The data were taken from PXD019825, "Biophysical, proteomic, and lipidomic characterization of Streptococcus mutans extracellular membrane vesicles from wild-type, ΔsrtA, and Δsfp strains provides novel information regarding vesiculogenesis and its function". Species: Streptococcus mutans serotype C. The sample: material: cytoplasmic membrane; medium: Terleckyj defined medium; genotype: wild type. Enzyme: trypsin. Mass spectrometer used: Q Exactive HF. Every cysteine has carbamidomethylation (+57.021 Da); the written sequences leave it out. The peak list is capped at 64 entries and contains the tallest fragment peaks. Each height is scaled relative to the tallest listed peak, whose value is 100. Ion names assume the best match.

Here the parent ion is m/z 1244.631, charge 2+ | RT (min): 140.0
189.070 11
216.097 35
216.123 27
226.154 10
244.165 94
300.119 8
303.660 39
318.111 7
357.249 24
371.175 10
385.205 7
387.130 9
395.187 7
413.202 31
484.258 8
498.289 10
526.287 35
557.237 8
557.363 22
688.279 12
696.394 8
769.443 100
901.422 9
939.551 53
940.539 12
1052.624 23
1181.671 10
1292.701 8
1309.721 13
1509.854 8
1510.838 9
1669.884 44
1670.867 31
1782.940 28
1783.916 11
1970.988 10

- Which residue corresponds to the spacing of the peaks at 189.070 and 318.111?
  The match is glutamate (E): gap 129.041, residue mass 129.043.

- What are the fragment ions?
  - y2 +PK, 244.165
- y3 +I, 357.249
- y5 +SI, 557.363
- y7 +PD, 769.443
- y9 +GL, 939.551
- y10 +L, 1052.624
- y11 +E, 1181.671
- y12 +Q, 1309.721
- y14 +SL, 1509.854
- y15 +C, 1669.884
- y16 +I, 1782.940
- b2 +GM, 189.070
- b3 +E, 318.111
- y2-H2O, 226.154
- y12-NH3, 1292.701
- b4-H2O, 387.130
- b6-H2O, 557.237
- b7-H2O, 688.279
- internal-PDS, 300.119
- internal-LPDS, 413.202
- internal-PDSII, 526.287

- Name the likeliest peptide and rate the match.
  GMESLGMICSLQELGLPDSIIPK, probability 0.99

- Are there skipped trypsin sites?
  Zero.

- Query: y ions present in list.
  y2, y3, y5, y7, y9, y10, y11, y12, y14, y15 and y16.

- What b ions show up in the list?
  b2 and b3.

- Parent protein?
  Phenylalanine--tRNA ligase beta subunit (pheT, Q8CWX2), residues 111 to 133.